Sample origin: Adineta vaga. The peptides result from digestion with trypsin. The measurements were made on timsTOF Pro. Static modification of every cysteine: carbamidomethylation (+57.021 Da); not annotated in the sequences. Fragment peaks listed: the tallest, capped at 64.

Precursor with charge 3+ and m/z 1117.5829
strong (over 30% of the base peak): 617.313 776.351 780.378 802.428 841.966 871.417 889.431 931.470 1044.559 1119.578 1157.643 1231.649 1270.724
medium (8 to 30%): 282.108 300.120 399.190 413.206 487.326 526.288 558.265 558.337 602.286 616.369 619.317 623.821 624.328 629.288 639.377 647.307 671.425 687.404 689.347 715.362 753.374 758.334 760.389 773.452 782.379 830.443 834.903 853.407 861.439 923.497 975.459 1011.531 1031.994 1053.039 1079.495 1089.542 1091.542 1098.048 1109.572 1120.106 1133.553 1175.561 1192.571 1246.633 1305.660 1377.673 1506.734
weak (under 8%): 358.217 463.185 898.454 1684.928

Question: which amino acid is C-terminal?
Lysine [K].

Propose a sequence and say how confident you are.
* EISSPDFLPFLMQYPDSILIIEDAENIIK (confident, 99%)

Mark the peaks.
b8 = 889.431, y9 = 1044.559, y8 = 931.470, y7 = 802.428, y10 = 1157.643, y15^2 = 841.966, b8-H2O = 871.417, b7 = 776.351, internal PFLMQ = 617.313, internal PFLMQY = 780.378, y21^2 = 1231.649, y11 = 1270.724, b11 = 1246.633, b7-H2O = 758.334, internal PDSIL = 526.288, y16^2 = 923.497, a8 = 861.439, y6 = 687.404, y5 = 616.369, y4 = 487.326, b6 = 629.288, b10 = 1133.553, b12 = 1377.673, internal SPD = 300.120, b4-H2O = 399.190, y19^2 = 1109.572, y18^2 = 1053.039, internal SPD-H2O = 282.108, internal PDSI = 413.206, internal YPDS = 463.185

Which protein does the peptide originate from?
ATPase AAA-type core domain-containing protein (EDS130_LOCUS30872, A0A814D590, Adineta ricciae), residues 274 to 302 (other genes whose proteins hold it: 15).